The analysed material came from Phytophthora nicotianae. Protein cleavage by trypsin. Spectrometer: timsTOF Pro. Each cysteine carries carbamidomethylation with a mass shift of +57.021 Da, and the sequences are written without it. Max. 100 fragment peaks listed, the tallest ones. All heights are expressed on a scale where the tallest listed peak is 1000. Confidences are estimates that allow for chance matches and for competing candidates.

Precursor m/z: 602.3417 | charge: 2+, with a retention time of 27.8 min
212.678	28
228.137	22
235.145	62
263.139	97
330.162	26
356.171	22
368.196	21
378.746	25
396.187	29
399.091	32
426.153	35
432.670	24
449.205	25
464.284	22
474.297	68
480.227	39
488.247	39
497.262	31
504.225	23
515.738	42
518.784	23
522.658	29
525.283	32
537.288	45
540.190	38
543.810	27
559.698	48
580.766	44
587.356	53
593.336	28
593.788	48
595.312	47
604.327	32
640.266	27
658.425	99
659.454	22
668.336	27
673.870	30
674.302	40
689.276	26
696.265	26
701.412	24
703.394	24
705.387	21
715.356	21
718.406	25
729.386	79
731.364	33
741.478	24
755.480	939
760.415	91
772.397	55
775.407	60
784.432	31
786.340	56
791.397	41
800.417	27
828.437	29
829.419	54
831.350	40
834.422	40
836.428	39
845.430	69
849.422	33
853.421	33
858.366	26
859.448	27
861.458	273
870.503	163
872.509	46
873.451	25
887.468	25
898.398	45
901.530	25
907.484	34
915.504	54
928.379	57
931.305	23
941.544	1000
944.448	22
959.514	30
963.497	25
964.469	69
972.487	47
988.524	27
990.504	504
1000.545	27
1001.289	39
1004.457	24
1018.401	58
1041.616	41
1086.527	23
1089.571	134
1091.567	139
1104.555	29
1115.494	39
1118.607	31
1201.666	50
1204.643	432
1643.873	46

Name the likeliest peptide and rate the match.
YVADPALVISR
Probability correct: 98%

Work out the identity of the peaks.
235.145 -> a2, 263.139 -> b2, 449.205 -> b4, 474.297 -> y4, 593.336 -> prec-H2O++, 658.425 -> y6, 755.480 -> y7, 870.503 -> y8, 941.544 -> y9